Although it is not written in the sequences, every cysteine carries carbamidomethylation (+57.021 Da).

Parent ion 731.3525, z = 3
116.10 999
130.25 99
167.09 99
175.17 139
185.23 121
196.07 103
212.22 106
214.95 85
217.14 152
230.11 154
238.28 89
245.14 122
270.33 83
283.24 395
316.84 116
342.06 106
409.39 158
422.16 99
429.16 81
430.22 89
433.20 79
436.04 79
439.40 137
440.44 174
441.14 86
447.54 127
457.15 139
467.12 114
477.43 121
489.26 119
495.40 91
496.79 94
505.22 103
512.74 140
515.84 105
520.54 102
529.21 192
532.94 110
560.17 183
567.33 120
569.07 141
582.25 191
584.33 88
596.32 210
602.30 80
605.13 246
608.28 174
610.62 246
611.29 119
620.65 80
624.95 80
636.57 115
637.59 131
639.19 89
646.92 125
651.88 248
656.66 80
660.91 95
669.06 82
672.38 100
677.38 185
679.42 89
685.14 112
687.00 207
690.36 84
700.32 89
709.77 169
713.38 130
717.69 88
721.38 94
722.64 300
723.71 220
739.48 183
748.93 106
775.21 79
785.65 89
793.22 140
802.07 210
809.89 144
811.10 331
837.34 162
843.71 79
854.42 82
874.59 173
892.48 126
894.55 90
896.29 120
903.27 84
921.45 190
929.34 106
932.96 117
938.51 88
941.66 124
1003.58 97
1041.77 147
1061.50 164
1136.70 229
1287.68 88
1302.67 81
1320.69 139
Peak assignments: 116.10: y(1) +P; 230.11: y(2) +N; 854.42: y(9); 245.14: b(2) +ML; 342.06: b(3) +P; 679.42: b(6) +HSL; 921.45: b(9) +GGQ; 1136.70: b(11) +SQ; 569.07: b(11)++; 811.10: b(16)++; 775.21: b(8)-H2O; 217.14: a(2); 938.51: b(19)++ or y(10)-NH3
ID: MLPHSLGGQSQTTPANPSASNP (prob. 99%)
PTMs: none; Elemental formula: C91H146N28O33S; Calculated mass: 2191.0328 Da; Error: +1.3 ppm; Explained intensity: 20%; Bond coverage: 9 of 21; Observed mass: 2191.036 Da; Order taken from the database: M1-L2, H4-L6, G7-Q9, S10-Q11, P14-N16, P17-S20

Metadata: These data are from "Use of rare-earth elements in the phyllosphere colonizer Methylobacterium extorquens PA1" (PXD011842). The sample was taken from Methylorubrum extorquens PA1. Sample conditions: strain: PA1; material: bacterial cells; setting: in planta (Arabidopsis thaliana phyllosphere). Cleaved with trypsin. Instrument: Orbitrap Fusion, HCD. MS2 resolution: low (0.5 m/z tolerance).